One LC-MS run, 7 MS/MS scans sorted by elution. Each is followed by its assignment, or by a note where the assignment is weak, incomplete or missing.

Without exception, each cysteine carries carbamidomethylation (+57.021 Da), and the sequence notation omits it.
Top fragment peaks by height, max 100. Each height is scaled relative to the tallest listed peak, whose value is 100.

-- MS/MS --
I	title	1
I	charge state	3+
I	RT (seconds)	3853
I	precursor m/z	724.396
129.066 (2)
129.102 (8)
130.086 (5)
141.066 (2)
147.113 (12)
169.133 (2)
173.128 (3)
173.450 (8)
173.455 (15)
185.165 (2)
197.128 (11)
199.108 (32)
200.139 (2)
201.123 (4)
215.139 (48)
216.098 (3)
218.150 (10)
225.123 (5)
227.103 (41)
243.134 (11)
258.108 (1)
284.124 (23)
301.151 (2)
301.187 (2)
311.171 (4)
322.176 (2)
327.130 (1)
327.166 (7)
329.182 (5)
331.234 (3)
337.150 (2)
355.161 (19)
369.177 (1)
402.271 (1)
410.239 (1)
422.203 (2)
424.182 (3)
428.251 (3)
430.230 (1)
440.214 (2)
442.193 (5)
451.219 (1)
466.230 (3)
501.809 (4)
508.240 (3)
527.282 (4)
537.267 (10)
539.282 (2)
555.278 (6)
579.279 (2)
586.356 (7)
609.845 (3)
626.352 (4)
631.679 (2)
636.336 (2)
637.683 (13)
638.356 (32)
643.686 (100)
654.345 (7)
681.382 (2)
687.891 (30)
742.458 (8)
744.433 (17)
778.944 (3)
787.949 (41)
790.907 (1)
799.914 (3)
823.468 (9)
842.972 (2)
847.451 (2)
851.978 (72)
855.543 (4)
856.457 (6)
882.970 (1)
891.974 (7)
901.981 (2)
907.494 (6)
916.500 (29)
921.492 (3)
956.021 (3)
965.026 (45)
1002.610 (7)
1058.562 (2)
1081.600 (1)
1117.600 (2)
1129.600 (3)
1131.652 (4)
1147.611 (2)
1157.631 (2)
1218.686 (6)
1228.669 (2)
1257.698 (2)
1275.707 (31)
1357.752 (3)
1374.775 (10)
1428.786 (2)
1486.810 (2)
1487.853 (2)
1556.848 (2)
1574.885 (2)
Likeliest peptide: ELPEGASLVGSEFIRPSALAK, probability 0.99
Bond coverage: 19 of 20 | From protein: Aldehyde oxidoreductase (SMUL_2101, A0AA86AMD8) | Species: Sulfurospirillum multivorans
Peak annotations: int GA at 129.07, y1-H2O at 129.10, y1-NH3 at 130.09, y1 at 147.11, int PE-CO at 199.11, y2-H2O at 200.14, y2-NH3 at 201.12, a2 at 215.14, int GAS at 216.10, y2 at 218.15, b2-H2O at 225.12, int PE at 227.10, b2 at 243.13, int EGA at 258.11, int PEG at 284.12, b3-H2O at 322.18, int GASL at 329.18, y3 at 331.23, int PEGA at 355.16, y4 at 402.27, int PEGAS at 442.19, b4-H2O at 451.22, y9(2+) at 501.81, b5-H2O at 508.24, int PEGASL at 555.28, b6-H2O at 579.28, y6 at 586.36, y11(2+) at 609.85, y12(2+) at 638.36, y19(3+) at 643.69, y20(3+) at 681.38, y13(2+) at 687.89, y7 at 742.46, y14(2+) at 744.43, y15-H2O(2+) at 778.94, y15(2+) at 787.95, y16(2+) at 823.47, y17-H2O(2+) at 842.97, y17(2+) at 851.98, y8 at 855.54, y18-H2O(2+) at 907.49, y18(2+) at 916.50, y19-H2O(2+) at 956.02, y19(2+) at 965.03, y9 at 1002.61, y10 at 1131.65, y11 at 1218.69, y12-H2O at 1257.70, y12 at 1275.71, y13-NH3 at 1357.75, y13 at 1374.78, y14 at 1487.85, y15 at 1574.89

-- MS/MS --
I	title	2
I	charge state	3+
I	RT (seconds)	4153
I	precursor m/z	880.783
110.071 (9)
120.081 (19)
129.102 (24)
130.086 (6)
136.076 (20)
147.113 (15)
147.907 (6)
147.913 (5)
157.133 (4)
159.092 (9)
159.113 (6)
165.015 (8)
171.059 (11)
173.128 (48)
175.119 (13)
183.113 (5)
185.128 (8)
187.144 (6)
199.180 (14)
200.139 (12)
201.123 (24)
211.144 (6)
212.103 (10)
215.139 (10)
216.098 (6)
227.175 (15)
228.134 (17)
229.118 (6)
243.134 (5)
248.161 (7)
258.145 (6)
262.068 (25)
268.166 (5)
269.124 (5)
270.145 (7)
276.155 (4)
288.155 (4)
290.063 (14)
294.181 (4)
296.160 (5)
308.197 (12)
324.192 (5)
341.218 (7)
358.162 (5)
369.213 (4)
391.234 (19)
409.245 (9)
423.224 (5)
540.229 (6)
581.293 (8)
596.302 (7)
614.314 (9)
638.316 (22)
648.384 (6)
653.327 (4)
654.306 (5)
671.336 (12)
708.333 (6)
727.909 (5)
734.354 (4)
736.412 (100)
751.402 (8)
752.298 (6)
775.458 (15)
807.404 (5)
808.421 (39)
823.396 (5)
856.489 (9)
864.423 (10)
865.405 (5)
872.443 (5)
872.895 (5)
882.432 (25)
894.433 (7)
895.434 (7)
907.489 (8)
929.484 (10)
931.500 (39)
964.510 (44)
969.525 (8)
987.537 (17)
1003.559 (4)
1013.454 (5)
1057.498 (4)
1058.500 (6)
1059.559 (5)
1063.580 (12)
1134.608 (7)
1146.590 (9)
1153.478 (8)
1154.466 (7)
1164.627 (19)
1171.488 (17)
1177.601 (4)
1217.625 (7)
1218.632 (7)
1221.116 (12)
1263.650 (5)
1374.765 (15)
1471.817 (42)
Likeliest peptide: TVSVQNFLVTHAGVSEQTVYTMTK, probability 0.60
Peak annotations: Imm-H at 110.07, Imm-F at 120.08, y1-H2O at 129.10, y1-NH3 at 130.09, Imm-Y at 136.08, y1 at 147.11, a2 at 173.13, b2-H2O at 183.11, b2 at 201.12, y2 at 248.16, b3-H2O at 270.15, b3 at 288.16, b4-H2O at 369.21, b8-NH3 at 872.44

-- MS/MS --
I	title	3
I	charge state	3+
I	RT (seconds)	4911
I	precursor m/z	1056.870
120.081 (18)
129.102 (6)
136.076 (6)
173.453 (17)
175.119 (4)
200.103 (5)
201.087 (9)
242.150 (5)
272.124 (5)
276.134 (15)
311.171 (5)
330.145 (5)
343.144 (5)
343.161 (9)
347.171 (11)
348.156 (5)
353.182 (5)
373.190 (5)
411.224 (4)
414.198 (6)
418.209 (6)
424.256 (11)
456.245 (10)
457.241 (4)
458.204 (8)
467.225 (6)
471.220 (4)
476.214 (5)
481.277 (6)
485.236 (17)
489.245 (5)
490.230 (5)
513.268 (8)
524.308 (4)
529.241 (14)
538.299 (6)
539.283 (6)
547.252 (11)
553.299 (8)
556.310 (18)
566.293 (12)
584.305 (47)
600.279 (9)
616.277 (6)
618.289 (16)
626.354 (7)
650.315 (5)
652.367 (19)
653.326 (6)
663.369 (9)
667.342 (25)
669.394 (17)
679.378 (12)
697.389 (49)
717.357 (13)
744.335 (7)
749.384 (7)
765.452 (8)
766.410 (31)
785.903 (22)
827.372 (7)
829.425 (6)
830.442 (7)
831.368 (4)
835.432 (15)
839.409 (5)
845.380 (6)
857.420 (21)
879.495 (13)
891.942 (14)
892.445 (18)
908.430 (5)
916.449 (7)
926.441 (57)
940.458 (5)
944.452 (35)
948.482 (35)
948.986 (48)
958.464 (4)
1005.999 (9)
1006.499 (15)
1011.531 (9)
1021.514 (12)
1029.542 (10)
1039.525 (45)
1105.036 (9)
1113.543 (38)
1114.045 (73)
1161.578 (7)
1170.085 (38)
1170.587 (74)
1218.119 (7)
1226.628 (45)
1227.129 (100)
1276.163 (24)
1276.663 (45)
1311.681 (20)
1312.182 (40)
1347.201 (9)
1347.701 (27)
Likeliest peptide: EAFQAAVLINTDLPDTTLVAGYSDRFQGR, probability 0.99
Bond coverage: 14 of 28 | From protein: Outer membrane porin (SMUL_0926, A0AA86AMI0) | Species: Sulfurospirillum multivorans
Peak annotations: Imm-F at 120.08, Imm-Y at 136.08, y1 at 175.12, b2 at 201.09, int AAV at 242.15, b3-H2O at 330.15, int AFQ at 347.17, b3 at 348.16, int AFQA at 418.21, b4-H2O at 458.20, b4 at 476.21, b5-H2O at 529.24, b5 at 547.25, b6-H2O at 600.28, b6 at 618.29, y5 at 663.37, b7 at 717.36, y14(2+) at 785.90, b8 at 830.44, y16(2+) at 891.94, y16(2+) iso1 at 892.45, y17(2+) at 948.48, y17(2+) iso1 at 948.99, y18(2+) at 1006.00, y18(2+) iso1 at 1006.50, y20-NH3(2+) at 1105.04, y20(2+) at 1113.54, y20(2+) iso1 at 1114.05, y21-NH3(2+) at 1161.58, y21(2+) at 1170.09, y21(2+) iso1 at 1170.59, y22-NH3(2+) at 1218.12, y22(2+) at 1226.63, y22(2+) iso1 at 1227.13, y23(2+) at 1276.16, y23(2+) iso1 at 1276.66, y24(2+) at 1311.68, y24(2+) iso1 at 1312.18, y25(2+) at 1347.20, y25(2+) iso1 at 1347.70

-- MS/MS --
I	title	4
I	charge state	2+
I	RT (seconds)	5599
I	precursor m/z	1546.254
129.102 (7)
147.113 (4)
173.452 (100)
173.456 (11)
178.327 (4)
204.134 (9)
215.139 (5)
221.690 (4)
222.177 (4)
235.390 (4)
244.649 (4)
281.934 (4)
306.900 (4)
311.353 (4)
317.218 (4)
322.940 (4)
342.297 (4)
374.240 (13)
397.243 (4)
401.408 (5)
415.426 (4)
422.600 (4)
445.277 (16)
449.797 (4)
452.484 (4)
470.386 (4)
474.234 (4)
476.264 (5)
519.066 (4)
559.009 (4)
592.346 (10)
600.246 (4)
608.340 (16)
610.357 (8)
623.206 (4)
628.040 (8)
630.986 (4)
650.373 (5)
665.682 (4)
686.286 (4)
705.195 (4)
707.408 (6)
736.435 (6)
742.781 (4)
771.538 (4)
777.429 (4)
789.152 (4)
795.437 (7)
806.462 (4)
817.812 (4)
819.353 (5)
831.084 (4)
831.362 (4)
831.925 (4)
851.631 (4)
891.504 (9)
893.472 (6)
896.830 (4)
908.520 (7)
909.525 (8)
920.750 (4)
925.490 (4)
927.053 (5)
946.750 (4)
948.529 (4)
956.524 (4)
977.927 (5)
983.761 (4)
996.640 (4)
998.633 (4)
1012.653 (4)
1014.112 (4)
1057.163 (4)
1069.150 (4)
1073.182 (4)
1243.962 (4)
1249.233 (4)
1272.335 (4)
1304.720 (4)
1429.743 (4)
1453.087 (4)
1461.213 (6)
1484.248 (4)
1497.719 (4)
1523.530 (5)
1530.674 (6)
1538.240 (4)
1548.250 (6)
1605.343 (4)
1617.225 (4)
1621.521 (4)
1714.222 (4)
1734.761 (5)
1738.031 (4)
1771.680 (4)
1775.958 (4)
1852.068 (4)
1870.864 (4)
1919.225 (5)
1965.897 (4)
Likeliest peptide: ATGPLGLGQLGYVTAFTSSM[+15.9949]DDGEVYAGLGK, probability 0.90
Bond coverage: 11 of 30 | From protein: Porin (SMUL_3013, A0AA86DZD5) | Species: Sulfurospirillum multivorans
Peak annotations: y1-H2O at 129.10, y1 at 147.11, y2 at 204.13, y3 at 317.22, y4 at 374.24, y5 at 445.28, b7-H2O at 592.35, y6 at 608.34, b7 at 610.36, y7 at 707.41, b9-H2O at 777.43, b9 at 795.44, y9 at 893.47, b10 at 908.52

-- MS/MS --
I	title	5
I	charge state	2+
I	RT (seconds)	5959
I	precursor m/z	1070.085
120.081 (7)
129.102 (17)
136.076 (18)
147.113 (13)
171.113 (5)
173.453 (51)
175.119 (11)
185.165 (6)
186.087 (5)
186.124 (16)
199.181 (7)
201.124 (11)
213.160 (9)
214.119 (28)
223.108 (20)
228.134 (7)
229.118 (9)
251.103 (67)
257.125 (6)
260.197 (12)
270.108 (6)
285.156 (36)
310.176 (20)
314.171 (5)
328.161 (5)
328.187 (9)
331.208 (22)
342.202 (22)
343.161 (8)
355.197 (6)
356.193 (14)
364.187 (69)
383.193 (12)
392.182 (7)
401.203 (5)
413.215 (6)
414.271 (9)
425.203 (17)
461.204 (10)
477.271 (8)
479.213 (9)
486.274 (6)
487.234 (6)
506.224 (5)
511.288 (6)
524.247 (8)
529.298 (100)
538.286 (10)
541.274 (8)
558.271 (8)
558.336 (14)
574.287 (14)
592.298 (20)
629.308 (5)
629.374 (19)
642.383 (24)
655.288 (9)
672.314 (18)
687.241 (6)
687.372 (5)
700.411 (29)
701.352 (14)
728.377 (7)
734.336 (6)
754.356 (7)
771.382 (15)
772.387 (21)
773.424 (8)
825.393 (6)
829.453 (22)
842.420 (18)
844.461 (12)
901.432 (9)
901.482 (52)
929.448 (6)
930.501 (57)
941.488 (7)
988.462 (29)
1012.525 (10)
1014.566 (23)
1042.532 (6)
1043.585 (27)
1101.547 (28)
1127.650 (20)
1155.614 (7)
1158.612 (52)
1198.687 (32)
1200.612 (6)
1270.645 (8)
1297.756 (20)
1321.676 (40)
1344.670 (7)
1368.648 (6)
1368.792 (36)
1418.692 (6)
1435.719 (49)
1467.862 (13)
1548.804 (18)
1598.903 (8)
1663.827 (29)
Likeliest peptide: NVAAGQMVAVALIGAMLPGDLK, probability 0.99
Bond coverage: 18 of 21 | From protein: Phenylalanine--tRNA ligase beta subunit (pheT, A0AA86DXI8) | Species: Sulfurospirillum multivorans
Peak annotations: y1-H2O at 129.10, y1 at 147.11, a2 at 186.12, b2 at 214.12, int AGQ at 257.13, y2 at 260.20, int PGD at 270.11, b3 at 285.16, int AAGQ at 328.16, b4 at 356.19, int LPGD at 383.19, b5 at 413.22, y5-H2O at 511.29, b6-NH3 at 524.25, y5 at 529.30, b6 at 541.27, y6 at 642.38, b7-NH3 at 655.29, b7 at 672.31, b8-NH3 at 754.36, b8 at 771.38, y7 at 773.42, b9-NH3 at 825.39, b9 at 842.42, y8 at 844.46, y9 at 901.48, b10 at 941.49, b11 at 1012.53, y10 at 1014.57, y11 at 1127.65, y12 at 1198.69, y13 at 1297.76, y14 at 1368.79, y15 at 1467.86, y16 at 1598.90

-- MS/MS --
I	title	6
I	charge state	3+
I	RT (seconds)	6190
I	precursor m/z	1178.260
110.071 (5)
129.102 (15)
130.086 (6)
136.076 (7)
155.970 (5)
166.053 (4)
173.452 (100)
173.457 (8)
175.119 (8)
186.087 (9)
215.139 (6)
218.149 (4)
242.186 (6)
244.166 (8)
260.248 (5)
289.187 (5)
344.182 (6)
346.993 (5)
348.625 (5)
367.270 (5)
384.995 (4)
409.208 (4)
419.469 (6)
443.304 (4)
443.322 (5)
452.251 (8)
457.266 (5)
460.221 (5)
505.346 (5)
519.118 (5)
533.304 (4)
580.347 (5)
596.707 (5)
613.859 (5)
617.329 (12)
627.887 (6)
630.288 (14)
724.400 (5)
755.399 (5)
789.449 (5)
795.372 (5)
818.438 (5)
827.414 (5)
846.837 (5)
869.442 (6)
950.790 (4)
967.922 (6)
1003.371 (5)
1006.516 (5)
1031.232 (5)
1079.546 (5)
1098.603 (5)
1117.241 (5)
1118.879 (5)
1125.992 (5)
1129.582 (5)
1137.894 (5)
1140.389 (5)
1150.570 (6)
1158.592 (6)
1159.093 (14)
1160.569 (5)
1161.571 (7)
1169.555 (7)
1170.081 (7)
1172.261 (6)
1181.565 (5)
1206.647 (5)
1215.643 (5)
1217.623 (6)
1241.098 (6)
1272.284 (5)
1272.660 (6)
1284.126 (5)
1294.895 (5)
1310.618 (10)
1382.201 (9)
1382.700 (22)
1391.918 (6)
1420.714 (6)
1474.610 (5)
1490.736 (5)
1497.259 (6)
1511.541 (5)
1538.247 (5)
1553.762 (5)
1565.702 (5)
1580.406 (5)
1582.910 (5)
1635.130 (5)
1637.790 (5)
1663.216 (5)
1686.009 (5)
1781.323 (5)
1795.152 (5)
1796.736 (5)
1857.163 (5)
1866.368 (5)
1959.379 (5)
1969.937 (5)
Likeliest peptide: ANLKDEVGYNLPAIIHFDLVEGDSLDIEYAAK, probability 0.90
Bond coverage: 11 of 31 | From protein: Fumarate hydratase class I / tartrate dehydratase, alpha subunit (SMUL_1680, A0AA86ANP5) | Species: Sulfurospirillum multivorans
Peak annotations: Imm-H at 110.07, y1-H2O at 129.10, y1-NH3 at 130.09, Imm-Y at 136.08, b2 at 186.09, y2 at 218.15, y3 at 289.19, y4 at 452.25, b8 at 827.41, y21(2+) at 1158.59, y21(2+) iso1 at 1159.09, precursor-H2O(3+) at 1172.26, y11 at 1181.57, b11 at 1217.62, y12 at 1310.62, y25(2+) at 1382.20, y25(2+) iso1 at 1382.70, y28(2+) at 1553.76, y15 at 1637.79

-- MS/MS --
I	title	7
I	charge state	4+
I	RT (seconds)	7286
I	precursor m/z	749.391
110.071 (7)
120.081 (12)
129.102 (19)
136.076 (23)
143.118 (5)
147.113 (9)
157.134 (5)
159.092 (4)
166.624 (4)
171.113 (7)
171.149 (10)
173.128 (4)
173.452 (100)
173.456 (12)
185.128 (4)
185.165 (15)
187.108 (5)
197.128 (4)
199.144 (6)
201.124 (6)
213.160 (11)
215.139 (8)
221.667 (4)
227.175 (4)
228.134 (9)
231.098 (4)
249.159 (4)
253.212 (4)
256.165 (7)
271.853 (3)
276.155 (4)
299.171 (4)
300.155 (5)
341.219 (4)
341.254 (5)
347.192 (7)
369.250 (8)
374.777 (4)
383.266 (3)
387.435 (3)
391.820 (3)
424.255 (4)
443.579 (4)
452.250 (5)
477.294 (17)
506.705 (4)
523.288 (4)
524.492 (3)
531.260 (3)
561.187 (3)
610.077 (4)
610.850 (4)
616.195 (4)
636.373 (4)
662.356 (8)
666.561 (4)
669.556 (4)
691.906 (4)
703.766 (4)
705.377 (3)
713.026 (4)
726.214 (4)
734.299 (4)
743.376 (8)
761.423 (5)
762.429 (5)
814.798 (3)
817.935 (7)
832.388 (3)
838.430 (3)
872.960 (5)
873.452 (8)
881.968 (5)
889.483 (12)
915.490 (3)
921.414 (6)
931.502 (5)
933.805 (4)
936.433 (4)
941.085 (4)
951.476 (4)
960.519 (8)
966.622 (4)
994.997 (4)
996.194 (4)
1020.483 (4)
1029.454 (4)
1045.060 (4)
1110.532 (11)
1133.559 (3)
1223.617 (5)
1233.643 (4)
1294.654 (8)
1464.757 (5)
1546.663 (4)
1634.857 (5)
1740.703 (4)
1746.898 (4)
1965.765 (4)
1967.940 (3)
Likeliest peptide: LVVDGQMYGGLVQGIGLALTEDFDDLKK, probability 0.90
Bond coverage: 12 of 27 | From protein: Aldehyde oxidoreductase (SMUL_2101, A0AA86AMD8) | Species: Sulfurospirillum multivorans
Peak annotations: Imm-F at 120.08, y1-H2O at 129.10, Imm-Y at 136.08, y1 at 147.11, a2 at 185.17, b2 at 213.16, int GGL at 228.13, int QGI at 299.17, int LVQ at 341.22, b7 at 743.38, y15(2+) at 817.94, y16-H2O(2+) at 872.96, y16-NH3(2+) at 873.45, y16(2+) at 881.97, y17(2+) at 931.50, b10 at 1020.48, y20(2+) at 1045.06, y9 at 1110.53, b11 at 1133.56, y10 at 1223.62, y11 at 1294.65, y13 at 1464.76, y15 at 1634.86

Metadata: Species listed for the study: Sulfurospirillum multivorans and Sulfurospirillum cavolei NBRC 109482. Sample conditions: material: cells; extract: crude extract, short SDS gel cleanup. Protease used: trypsin. These are HCD spectra acquired on Orbitrap Fusion.